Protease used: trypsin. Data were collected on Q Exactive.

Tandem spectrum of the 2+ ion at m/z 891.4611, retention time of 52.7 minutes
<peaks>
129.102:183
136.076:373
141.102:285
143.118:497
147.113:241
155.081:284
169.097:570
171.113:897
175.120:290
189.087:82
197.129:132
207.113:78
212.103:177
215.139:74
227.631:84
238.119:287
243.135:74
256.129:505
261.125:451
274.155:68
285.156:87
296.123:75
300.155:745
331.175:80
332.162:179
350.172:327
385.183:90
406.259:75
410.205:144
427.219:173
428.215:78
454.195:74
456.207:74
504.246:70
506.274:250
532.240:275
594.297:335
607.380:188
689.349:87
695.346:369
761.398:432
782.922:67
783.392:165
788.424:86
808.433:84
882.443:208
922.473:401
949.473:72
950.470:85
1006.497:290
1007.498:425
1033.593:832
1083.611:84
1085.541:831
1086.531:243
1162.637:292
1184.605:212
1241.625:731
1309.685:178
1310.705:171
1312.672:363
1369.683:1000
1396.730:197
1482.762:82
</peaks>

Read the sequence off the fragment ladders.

Given a precursor m/z of 891.4611 and a charge of 2+, the neutral mass equals 1780.908 Da.

Here is the y series, read from the C-terminus and starting from water plus a proton (19.018):
y1 175.120: +156.102 = R
y ion 594.297: +419.177 = a stretch of undetermined residues
y ion 695.346: +101.049 = T
y ion 808.433: +113.087 = L/I
y ion 922.473: +114.040 = N
y ion 1085.541: +163.068 = Y
y ion 1184.605: +99.064 = V
y ion 1241.625: +57.020 = G
y ion 1312.672: +71.047 = A
y ion 1369.683: +57.011 = G
y ion 1482.762: +113.079 = L/I
MH+ minus the last y ion: 299.15 = a gap that fits L/I + W (order open)

From the N-terminus, the b series, with one proton (1.007) as its origin:
b2 171.113: +170.106 = a gap that fits A + V, or G + L/I (order open)
b3 300.155: +129.042 = E

Reading, N- to C-terminus: (170.106 Da)ELGAGVYNLT(419.177 Da)R (unresolved stretches are given as masses). Each L may be isoleucine.

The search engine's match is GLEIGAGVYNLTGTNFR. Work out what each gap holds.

170.106: GL, 170.106 by calculation
419.177: GTNF, 419.180 by calculation
The whole peptide comes to 1780.911 Da, against 1780.908 measured.

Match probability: 0.99
Assignments:
136.08  imm. Y
143.12  a2
171.11  b2
175.12  y1
215.14  internal LT
243.14  internal LE
285.16  internal GAGV
300.16  b3
594.30  y5
695.35  y6
808.43  y7
922.47  y8
1085.54  y9
1184.61  y10
1241.63  y11
1312.67  y12
1369.68  y13
1482.76  y14
Looks chimeric with: VPMPAGTEVYAMGGPGFGSTPGTPSFR/3 at m/z 890.09, with b2 197.13, y4 506.27, y7 761.40, b9 882.44, y9 949.47, y10 1006.50